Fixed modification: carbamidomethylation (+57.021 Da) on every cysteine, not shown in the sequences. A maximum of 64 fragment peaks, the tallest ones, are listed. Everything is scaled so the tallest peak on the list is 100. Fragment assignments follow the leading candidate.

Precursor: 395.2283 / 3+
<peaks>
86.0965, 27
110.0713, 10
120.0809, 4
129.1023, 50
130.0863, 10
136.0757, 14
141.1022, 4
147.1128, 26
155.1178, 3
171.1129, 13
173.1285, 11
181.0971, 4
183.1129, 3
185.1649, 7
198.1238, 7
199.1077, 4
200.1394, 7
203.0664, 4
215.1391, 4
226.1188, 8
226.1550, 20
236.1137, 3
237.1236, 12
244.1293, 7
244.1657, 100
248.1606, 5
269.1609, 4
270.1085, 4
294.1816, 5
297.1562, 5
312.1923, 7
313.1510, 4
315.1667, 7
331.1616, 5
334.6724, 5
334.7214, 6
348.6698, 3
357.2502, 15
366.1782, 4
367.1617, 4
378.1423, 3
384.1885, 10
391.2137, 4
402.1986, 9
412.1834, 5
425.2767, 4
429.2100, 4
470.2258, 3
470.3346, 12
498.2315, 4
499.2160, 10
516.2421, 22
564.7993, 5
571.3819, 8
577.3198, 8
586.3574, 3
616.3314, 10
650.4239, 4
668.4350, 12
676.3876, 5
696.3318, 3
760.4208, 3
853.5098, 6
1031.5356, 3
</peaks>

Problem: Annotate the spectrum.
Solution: 147.1128: y1 +K; 244.1657: y2 +P; 357.2502: y3 +L; 470.3346: y4 +L; 571.3819: y5 +T; 668.4350: y6 +P; 334.7214: y6 2+; 853.5098: y8 +AN; 203.0664: b2 +SN[Deamidated]; 331.1616: b3 +K; 402.1986: b4 +A; 516.2421: b5 +N; 129.1023: y1-H2O; 130.0863: y1-NH3; 226.1550: y2-H2O; 650.4239: y6-H2O; 313.1510: b3-H2O; 384.1885: b4-H2O; 498.2315: b5-H2O; 499.2160: b5-NH3; 696.3318: b7-H2O; 348.6698: b7-H2O 2+; 171.1129: int PT-CO; 181.0971: int PT-H2O; 199.1077: int PT; 200.1394: int KA; 215.1391: int TL; 244.1293: int N[Deamidated]K; 294.1816: int PTL-H2O; 312.1923: int PTL; 315.1667: int N[Deamidated]KA; 425.2767: int PTLL; 429.2100: int N[Deamidated]KAN; 86.0965: immonium L/I

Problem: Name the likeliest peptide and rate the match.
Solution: SN[Deamidated]KANPTLLPK, 99%

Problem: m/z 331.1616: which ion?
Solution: The peak at m/z 331.1616 belongs to b3, i.e. the first 3 residues (SNK), charge 1+.

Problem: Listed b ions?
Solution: b2, b3, b4 and b5.

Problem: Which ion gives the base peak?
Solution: The peak at m/z 244.1657 is assigned to y2, which represents the last 2 residues (PK), charge 1+.

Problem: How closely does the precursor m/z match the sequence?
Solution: Computed m/z 395.2276, giving +1.9 ppm error.